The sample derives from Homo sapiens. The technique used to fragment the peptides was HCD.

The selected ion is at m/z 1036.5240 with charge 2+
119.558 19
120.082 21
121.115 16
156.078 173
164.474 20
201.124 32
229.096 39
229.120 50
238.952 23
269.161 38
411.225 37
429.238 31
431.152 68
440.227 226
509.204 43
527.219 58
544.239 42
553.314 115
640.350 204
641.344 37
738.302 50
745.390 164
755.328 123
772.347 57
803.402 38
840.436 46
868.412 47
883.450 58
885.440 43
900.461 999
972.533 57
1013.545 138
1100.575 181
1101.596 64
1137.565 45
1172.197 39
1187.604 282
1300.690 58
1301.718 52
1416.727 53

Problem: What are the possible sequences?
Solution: LDLSNNDISSLPYSLGNLH, confident, 99%

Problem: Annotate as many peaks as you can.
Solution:
y8 900.461
y11 1187.604
y4 440.227
y6 640.350
y10 1100.575
y1 156.078
y9 1013.545
b7-NH3 755.328
y5 553.314
internal SNND 431.152
y12 1300.690
b7 772.347
b2 229.120
b8-NH3 868.412
b8 885.440
internal NN 229.096
y7 803.402
y2 269.161
b4-H2O 411.225
a2 201.124
b4 429.238

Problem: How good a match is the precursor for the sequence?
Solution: Error in ppm: +5.4 (calculated m/z 1036.5184).

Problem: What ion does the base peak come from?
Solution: m/z 900.461 is assigned as y8, that is, the last 8 residues (PYSLGNLH), charge 1+.